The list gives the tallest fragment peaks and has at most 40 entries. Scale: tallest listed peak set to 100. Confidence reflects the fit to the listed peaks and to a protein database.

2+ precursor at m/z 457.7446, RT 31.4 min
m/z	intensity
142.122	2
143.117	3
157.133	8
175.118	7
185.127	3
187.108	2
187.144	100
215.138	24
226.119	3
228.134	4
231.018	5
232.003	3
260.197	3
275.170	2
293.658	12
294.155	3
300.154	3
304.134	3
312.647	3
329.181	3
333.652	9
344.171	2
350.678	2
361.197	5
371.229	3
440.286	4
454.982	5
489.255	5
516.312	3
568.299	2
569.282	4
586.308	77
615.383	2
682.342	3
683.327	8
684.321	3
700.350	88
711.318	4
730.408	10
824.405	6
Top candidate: TLNPQWR (firm)
Molecular formula: C41H63N13O11
Monoisotopic mass: 913.4770 Da
Cleavages seen: 5 of 6
Species: Homo sapiens
Residues the ladder does not order: T1-L2
Explained peaks: {"175.118": "y1+", "187.144": "a2+", "215.138": "b2+", "226.119": "internal PQ", "228.134": "internal LN", "293.658": "y4++", "329.181": "b3+", "344.171": "y2-NH3+", "350.678": "y5++", "361.197": "y2+", "489.255": "y3+", "568.299": "y4-H2O+", "569.282": "y4-NH3+", "586.308": "y4+", "683.327": "y5-NH3+", "700.350": "y5+"}

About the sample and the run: The material is from Homo sapiens. Enzymatic digestion was performed using trypsin. Fragmentation technique: HCD.